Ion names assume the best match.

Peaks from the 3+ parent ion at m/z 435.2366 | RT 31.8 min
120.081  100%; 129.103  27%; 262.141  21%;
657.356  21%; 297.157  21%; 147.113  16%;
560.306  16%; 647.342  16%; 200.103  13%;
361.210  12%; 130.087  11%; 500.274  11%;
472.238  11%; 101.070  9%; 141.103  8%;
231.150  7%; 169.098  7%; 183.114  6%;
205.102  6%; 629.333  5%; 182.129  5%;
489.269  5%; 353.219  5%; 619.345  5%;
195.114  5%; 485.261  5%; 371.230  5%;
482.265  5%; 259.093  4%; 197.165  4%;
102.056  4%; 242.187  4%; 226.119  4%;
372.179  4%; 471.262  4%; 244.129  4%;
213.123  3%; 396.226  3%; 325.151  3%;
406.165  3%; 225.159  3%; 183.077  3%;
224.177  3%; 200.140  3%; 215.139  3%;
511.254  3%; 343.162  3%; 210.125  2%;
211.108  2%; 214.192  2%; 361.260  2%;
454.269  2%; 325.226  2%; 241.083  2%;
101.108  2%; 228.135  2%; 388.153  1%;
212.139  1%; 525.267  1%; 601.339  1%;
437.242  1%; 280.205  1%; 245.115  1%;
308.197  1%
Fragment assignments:
  147.113 y1+
  262.141 y2+
  361.210 y3+
  489.269 y4+
  560.306 y5+
  657.356 y6+
  242.187 b2+
  371.230 b3+
  500.274 b4+
  647.342 b5+
  129.103 y1-H2O+
  130.087 y1-NH3+
  244.129 y2-H2O+
  245.115 y2-NH3+
  471.262 y4-H2O+
  472.238 y4-NH3+
  224.177 b2-H2O+
  225.159 b2-NH3+
  353.219 b3-H2O+
  482.265 b4-H2O+
  629.333 b5-H2O+
  101.108 a1+
  214.192 a2+
  619.345 a5+
  141.103 internal PA-CO
  169.098 internal PA
  200.103 internal AQ
  200.140 internal QV-CO
  228.135 internal QV
  241.083 internal EE-H2O
  259.093 internal EE
  297.157 internal PAQ
  343.162 internal QVD
  372.179 internal LEE
  388.153 internal EEF-H2O
  396.226 internal PAQV
  406.165 internal EEF
  511.254 internal PAQVD
  101.070 Q immonium
  102.056 E immonium
  120.081 F immonium
Putative IDs:
1) KLEEFPAQVDK (prob. 0.99)
Calculated mass: 1302.6820 Da | Precursor mass error: +4.6 ppm | Bonds covered: 9 of 10 | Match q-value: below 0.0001 | Protein match: Arginine--tRNA ligase (argS, A0AA87TEW0) | Residues the ladder does not order: K1-L2

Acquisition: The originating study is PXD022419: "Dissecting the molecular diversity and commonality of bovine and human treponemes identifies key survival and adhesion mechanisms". Proteolytic enzyme: trypsin. Analysis was carried out on Q Exactive.